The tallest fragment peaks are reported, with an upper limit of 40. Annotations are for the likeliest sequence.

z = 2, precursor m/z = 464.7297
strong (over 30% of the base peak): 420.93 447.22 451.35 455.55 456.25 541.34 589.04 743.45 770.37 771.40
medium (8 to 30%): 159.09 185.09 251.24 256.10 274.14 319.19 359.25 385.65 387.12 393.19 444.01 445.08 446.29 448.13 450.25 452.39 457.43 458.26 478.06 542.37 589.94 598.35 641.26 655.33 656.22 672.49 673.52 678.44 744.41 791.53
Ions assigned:
mz,ion
770.37,y6
455.55,precursor-H2O 2+
771.40,y6 M+1
451.35,y3
655.33,y5
159.09,b2
452.39,y3 M+1
274.14,b3
598.35,y4
656.22,y5 M+1
256.10,b3-H2O
478.06,b5
450.25,a5
641.26,b6
Leading candidate: SADGFYIR, 0.99
Mods: none | Share of listed intensity explained: 40% | Cleavages seen: 5 of 7 | Protein match: Glucose-1-phosphate adenylyltransferase (KP509_28G042900, A0A8T2RD98) | Taxon: Ceratopteris richardii | Neutral mass: 927.445 Da | Order taken from the database: S1-A2, I7-R8

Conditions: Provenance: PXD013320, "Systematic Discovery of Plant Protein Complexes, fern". The sample was prepared from Ceratopteris richardii. The sample: run type: fraction series; material: frond extract; extract: native extract, size exclusion chromatography. Cleavage enzyme: trypsin. The measurements were made on Orbitrap Fusion. Fragment masses are of low resolution, good to about 0.5 m/z.